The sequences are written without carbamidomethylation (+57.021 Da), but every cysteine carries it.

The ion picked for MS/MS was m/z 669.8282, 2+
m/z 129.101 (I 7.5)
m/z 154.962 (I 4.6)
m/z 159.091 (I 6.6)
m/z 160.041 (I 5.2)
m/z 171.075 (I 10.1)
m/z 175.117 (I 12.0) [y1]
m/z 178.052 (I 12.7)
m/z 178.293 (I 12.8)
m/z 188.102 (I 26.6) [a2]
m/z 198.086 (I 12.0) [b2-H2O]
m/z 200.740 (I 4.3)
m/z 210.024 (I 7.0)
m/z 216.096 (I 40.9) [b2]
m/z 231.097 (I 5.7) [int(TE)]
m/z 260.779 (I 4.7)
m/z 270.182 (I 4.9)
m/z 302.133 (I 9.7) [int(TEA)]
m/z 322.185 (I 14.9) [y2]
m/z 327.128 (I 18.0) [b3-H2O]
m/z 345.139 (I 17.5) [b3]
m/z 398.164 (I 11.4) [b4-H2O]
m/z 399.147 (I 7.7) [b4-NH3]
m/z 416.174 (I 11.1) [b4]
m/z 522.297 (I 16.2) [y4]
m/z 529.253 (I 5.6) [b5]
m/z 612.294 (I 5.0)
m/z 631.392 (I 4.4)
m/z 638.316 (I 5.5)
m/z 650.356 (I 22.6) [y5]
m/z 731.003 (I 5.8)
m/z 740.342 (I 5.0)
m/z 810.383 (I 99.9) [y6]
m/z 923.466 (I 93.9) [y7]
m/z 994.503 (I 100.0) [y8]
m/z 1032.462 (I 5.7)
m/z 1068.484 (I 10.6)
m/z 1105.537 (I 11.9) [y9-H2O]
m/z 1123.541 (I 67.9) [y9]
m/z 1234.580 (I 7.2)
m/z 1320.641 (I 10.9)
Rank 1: NTEALCQSLFR [99%]
Modified residues: only the fixed ones; Elemental formula: C56H91N17O19S; Calculated mass: 1337.6398 Da; Error: +1.5 ppm; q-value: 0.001; Protein match: Sentrin-specific protease 8 (Senp8, Q9D2Z4); Organism: Mus musculus; Measured neutral mass: 1337.642 Da; Specificity: one end was not made by the enzyme; Order not fixed by the main ion series: N1-T2, S8-L9

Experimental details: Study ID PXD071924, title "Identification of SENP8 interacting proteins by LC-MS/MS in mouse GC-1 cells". Sample source (organism): Mus musculus. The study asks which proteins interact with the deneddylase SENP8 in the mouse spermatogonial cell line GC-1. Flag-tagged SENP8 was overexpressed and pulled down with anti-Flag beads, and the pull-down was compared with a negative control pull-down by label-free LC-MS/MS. Sample details: strain: GC-1 spermatogonial cell line; material: cell lysate; genotype: Flag-SENP8 overexpression; extract: anti-Flag immunoprecipitation, in-gel digest. Cleaved with trypsin. The instrument was Orbitrap Fusion Lumos. Where isotope peaks gave a fragment's charge, it was converted to its singly charged m/z.